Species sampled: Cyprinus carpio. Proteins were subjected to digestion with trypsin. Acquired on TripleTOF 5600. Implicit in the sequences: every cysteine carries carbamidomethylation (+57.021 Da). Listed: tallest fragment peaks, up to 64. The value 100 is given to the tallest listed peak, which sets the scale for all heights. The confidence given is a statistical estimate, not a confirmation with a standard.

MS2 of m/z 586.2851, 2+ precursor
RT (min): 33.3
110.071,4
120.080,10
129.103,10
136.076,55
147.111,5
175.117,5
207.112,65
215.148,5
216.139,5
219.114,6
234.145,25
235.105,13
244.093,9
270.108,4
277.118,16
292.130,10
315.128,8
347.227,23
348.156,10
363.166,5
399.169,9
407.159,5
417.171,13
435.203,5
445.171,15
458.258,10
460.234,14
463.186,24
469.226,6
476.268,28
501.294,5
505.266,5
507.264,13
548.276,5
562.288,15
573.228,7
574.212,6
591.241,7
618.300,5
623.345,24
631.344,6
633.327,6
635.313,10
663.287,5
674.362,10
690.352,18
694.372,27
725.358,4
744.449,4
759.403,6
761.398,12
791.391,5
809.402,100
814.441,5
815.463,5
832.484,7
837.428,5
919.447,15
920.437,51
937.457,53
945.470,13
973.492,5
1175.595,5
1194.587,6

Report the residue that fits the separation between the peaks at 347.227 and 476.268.
Measured gap 129.041 versus residue mass 129.043: a match to glutamate (E).

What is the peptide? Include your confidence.
AYQDAFEISK, 0.99

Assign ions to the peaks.
y7 809.402 | a2 207.112 | Imm-Y 136.076 | y8 937.457 | y8-NH3 920.437 | y4 476.268 | y6 694.372 | y2 234.145 | y5 623.345 | y3 347.227 | FE internal 277.118 | y8-H2O 919.447 | y8-H2O²⁺ 460.234 | b2 235.105 | y1-H2O 129.103 | Imm-F 120.080 | y4-H2O 458.258 | QD internal 244.093 | QDA internal 315.128 | y8²⁺ 469.226 | AF internal 219.114 | y7-H2O 791.391 | y1 147.111 | b3 363.166

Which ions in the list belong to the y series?
y1, y2, y3, y4, y5, y6, y7 and y8.

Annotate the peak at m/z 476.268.
m/z 476.268 is assigned as y4, that is, the last 4 residues (EISK), charge 1+.